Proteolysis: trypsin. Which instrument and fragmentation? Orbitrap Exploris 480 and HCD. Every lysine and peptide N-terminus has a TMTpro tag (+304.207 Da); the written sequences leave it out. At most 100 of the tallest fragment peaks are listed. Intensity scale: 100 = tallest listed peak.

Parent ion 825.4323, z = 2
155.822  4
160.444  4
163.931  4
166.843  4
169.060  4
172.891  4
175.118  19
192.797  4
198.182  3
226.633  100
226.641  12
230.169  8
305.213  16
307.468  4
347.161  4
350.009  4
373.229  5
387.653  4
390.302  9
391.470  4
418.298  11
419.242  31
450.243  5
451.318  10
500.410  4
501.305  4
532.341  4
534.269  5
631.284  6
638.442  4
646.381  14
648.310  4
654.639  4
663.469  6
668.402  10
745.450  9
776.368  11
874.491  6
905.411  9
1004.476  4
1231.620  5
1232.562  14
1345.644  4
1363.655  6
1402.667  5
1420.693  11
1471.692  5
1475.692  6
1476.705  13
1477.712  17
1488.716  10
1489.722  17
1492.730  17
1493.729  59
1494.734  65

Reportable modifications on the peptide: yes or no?
Nope.

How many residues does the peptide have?
11 residues.

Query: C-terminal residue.
Residue: arginine (R).

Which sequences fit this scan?
INNVEQNDMLR - 99%

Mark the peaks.
- 175.118: y1
- 419.242: y3
- 534.269: y4
- 648.310: y5
- 776.368: y6
- 905.411: y7
- 1004.476: y8
- 1232.562: y10
- 418.298: b1
- 532.341: b2
- 646.381: b3
- 745.450: b4
- 874.491: b5
- 1231.620: b8
- 631.284: y5-NH3
- 390.302: a1
- 305.213: intact tag

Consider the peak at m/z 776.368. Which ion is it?
The ion observed at m/z 776.368 is y6. It represents the last 6 residues (QNDMLR), charge 1+.

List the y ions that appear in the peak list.
y1, y3, y4, y5, y6, y7, y8 and y10.

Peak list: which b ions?
b1, b2, b3, b4, b5 and b8.